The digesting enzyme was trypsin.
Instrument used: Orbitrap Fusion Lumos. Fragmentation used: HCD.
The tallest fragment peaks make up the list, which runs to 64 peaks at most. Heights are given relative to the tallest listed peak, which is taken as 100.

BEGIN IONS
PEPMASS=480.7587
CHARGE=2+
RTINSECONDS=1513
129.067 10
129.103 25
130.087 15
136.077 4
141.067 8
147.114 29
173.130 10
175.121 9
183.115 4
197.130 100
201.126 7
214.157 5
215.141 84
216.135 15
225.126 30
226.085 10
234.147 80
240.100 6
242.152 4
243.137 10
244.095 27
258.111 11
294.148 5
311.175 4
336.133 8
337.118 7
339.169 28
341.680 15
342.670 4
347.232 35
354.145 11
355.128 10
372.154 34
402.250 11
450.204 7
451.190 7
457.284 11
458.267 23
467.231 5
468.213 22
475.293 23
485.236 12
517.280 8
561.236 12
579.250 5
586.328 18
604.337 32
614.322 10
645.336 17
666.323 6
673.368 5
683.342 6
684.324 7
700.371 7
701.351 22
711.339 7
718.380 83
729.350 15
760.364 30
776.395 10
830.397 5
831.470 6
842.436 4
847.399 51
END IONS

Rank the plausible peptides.
1. ELNEQISK	99%

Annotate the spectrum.
147.114 y1 | 234.147 y2 | 347.232 y3 | 475.293 y4 | 604.337 y5 | 718.380 y6 | 831.470 y7 | 243.137 b2 | 129.103 y1-H2O | 130.087 y1-NH3 | 216.135 y2-H2O | 457.284 y4-H2O | 458.267 y4-NH3 | 586.328 y5-H2O | 700.371 y6-H2O | 701.351 y6-NH3 | 225.126 b2-H2O | 339.169 b3-H2O | 468.213 b4-H2O | 215.141 a2 | 173.130 internal IS-CO | 183.115 internal IS-H2O | 201.126 internal IS | 214.157 internal QI-CO | 226.085 internal NE-H2O | 240.100 internal EQ-H2O | 242.152 internal QI | 244.095 internal NE | 258.111 internal EQ | 354.145 internal NEQ-H2O | 372.154 internal NEQ

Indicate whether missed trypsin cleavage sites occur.
None present.